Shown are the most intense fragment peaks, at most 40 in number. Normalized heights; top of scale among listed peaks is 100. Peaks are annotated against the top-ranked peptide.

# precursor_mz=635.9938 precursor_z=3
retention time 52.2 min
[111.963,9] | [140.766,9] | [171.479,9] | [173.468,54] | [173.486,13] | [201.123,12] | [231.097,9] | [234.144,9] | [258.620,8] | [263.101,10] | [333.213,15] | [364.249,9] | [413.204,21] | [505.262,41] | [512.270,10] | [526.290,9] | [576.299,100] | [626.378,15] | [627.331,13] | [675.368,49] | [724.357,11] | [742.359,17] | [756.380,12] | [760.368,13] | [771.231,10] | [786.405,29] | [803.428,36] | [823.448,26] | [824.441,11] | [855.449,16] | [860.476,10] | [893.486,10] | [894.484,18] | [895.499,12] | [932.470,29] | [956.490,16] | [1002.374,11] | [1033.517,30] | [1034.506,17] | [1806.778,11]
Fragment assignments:
234.144	y2
333.213	y3
505.262	y5
576.299	y6
675.368	y7
803.428	y8
932.470	y9
1033.517	y10
201.123	b2
760.368	b7
786.405	y8-NH3
413.204	b4-H2O
512.270	b5-H2O
742.359	b7-H2O
855.449	b8-H2O
956.490	b9-H2O
231.097	int(TE)
Peptide call: VTETVTEITEQVAGDVSK
How sure: almost certain
Modified residues: none; Molecular formula: C80H136N20O33; Intensity explained: 59%; Protein match: RNA helicase (dbp3, B6K5V5); Location: 52-69; Organism: Schizosaccharomyces japonicus

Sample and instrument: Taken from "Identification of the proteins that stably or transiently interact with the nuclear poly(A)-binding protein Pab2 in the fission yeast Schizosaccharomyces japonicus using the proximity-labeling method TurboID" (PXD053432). The biological source of the sample is Schizosaccharomyces japonicus. Cleavage enzyme: trypsin. Data were collected with HCD fragmentation on Orbitrap Fusion.